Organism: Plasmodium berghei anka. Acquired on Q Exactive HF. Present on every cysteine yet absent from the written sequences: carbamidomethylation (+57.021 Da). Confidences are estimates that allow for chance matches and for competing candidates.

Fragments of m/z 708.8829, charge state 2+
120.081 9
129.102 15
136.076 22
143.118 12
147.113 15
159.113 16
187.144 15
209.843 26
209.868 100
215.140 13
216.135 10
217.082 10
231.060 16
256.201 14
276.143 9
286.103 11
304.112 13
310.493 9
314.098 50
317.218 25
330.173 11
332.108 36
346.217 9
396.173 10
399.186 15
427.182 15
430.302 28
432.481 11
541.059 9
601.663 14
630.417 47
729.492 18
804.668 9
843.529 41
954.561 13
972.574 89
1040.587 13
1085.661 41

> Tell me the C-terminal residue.
K (lysine).

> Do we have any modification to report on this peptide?
Yes, it is modified: deamidation on N2.

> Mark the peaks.
972.574 is y9, 314.098 is b3-H2O, 630.417 is y6, 843.529 is y8, 1085.661 is y10, 332.108 is b3, 430.302 is y4, 317.218 is y3, 729.492 is y7, 231.060 is b2, 147.113 is y1, 129.102 is y1-H2O, 187.144 is internal TI-CO, 427.182 is b4-H2O, 304.112 is a3, 215.140 is internal TI, 954.561 is y9-H2O, 217.082 is internal N[Deamidated]T

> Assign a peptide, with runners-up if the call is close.
DN[Deamidated]TIENVSILGLK (99%)

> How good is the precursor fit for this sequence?
theoretical_mz=708.8827; error=+0.3 ppm.